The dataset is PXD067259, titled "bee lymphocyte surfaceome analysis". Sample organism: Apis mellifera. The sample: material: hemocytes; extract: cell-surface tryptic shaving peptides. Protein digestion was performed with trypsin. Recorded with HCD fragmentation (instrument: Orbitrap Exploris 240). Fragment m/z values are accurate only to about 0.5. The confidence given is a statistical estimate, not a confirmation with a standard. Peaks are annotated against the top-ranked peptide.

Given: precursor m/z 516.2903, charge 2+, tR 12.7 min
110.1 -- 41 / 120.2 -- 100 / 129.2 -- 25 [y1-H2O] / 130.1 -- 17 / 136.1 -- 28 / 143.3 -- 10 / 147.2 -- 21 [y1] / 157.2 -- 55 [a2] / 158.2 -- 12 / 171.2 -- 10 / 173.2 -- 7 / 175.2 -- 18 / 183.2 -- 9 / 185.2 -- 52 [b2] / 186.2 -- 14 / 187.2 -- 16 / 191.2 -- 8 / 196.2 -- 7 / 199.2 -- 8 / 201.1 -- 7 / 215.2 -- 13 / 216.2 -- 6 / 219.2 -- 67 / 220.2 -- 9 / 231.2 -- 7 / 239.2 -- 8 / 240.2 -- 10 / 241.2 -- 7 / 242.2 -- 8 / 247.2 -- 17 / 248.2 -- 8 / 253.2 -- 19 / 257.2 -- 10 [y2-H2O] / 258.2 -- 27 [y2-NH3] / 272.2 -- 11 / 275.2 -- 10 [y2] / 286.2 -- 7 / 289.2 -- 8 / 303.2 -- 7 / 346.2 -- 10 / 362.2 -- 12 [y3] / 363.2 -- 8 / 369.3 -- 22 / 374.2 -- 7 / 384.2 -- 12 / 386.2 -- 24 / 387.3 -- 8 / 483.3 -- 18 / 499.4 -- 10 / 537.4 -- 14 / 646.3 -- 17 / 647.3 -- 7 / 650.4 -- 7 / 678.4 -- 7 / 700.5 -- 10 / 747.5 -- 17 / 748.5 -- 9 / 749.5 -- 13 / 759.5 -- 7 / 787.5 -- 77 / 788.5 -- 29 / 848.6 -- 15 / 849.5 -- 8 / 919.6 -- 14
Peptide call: IAVASDISQK [80%]
Neutral mass: 1030.566 Da